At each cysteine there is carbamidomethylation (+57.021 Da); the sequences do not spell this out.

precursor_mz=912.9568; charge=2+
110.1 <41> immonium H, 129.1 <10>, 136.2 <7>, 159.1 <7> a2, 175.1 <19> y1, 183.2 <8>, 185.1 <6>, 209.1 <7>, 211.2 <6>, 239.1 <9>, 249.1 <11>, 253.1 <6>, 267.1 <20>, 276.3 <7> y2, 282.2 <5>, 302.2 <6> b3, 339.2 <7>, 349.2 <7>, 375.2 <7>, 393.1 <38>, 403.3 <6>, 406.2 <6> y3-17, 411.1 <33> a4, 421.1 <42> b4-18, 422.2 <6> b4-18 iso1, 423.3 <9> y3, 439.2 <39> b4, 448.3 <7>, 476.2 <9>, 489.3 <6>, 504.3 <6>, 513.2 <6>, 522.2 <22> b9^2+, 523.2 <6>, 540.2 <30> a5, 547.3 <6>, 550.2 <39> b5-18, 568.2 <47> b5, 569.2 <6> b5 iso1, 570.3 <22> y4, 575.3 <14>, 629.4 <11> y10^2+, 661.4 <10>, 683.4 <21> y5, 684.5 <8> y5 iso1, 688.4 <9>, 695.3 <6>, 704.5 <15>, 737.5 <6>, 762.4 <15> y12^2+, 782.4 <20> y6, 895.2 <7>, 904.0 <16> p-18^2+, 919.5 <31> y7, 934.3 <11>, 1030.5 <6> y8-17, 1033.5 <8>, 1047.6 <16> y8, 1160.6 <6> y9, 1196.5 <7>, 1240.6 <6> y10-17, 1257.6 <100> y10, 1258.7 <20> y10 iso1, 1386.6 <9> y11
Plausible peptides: {"EGDHEPLQHVIFFTR": "99%"}
Mods: none
Precursor mass error: +2.0 ppm
Explained intensity: 69%
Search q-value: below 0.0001
Protein match: DNA-directed RNA polymerase (SPN3US_0034, G5DEC7)
Organism: Salmonella phage

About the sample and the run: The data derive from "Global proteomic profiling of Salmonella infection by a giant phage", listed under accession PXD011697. The sample comes from Salmonella phage SPN3US. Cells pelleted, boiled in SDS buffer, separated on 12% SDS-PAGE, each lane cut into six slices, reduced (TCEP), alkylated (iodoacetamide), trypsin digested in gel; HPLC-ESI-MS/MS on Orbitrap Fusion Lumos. Sample details: material: cells; medium: M9CA medium with glucose. The peptides result from digestion with trypsin. Measurements were performed with Orbitrap Fusion Lumos as the instrument. Expect fragment mass errors of up to 0.5 m/z.